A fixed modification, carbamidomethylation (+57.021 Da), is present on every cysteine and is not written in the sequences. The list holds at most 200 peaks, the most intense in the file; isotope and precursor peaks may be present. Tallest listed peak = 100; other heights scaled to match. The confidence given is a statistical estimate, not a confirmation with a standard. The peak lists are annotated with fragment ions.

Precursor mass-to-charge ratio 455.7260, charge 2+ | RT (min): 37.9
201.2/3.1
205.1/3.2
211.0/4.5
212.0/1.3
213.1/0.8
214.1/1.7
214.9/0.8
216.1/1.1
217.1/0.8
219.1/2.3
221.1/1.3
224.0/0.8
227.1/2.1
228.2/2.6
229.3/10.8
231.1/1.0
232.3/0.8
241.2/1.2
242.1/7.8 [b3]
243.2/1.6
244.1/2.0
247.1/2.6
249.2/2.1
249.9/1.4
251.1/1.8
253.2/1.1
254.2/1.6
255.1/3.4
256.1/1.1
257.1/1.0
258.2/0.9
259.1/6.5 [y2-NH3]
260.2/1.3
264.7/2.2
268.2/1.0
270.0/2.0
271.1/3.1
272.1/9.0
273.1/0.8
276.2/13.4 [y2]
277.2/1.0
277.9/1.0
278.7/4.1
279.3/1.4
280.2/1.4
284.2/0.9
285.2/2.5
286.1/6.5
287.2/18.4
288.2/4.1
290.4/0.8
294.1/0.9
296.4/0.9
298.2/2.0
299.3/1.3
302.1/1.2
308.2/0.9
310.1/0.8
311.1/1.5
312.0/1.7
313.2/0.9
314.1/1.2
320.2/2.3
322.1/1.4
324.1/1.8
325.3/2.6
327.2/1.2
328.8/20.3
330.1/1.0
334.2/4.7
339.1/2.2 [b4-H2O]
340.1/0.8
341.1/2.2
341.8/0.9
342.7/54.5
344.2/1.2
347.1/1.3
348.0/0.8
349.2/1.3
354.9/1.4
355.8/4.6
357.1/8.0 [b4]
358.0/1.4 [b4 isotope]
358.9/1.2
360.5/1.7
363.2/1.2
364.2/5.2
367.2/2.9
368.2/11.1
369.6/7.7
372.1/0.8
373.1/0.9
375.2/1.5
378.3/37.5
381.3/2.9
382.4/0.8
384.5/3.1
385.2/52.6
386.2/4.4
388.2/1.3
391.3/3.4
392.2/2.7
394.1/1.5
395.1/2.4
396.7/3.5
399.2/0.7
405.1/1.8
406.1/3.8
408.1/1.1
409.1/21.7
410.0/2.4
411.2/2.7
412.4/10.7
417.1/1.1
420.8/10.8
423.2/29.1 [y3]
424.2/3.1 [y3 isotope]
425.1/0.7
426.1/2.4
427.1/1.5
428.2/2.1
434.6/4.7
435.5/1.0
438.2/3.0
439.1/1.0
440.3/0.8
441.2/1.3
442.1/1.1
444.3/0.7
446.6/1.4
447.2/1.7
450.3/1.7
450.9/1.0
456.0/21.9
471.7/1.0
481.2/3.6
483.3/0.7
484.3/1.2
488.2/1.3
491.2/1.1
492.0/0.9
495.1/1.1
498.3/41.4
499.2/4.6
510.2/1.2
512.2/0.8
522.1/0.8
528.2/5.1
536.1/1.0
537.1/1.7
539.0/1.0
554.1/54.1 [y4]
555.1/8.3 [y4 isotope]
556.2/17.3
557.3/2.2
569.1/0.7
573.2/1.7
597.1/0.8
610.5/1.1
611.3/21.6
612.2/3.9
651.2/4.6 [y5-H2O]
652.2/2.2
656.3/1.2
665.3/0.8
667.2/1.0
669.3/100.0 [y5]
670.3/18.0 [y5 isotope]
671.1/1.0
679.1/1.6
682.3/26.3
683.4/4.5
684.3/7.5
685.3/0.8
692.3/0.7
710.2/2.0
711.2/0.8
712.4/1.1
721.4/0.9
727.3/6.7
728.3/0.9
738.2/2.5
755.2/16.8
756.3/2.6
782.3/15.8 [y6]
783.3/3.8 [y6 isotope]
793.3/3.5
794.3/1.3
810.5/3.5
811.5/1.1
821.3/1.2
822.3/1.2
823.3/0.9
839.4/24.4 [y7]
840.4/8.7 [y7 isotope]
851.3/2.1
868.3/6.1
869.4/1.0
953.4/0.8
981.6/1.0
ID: AGLDMFTR
ID confidence: 50%
Not ruled out: AGIDMFTR - 50%
The sequence fits with Ile and with Leu.

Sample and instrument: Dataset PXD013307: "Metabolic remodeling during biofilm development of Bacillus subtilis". The material is from Bacillus subtilis subsp. subtilis NCIB 3610 = ATCC 6051 = DSM 10. The sample: strain: NCIB 3610; material: pellicle biofilm cells; time: 28 h. The sample was digested using trypsin. The technique used to fragment the peptides was HCD. Fragments were measured at unit resolution, so match them within 0.5 m/z.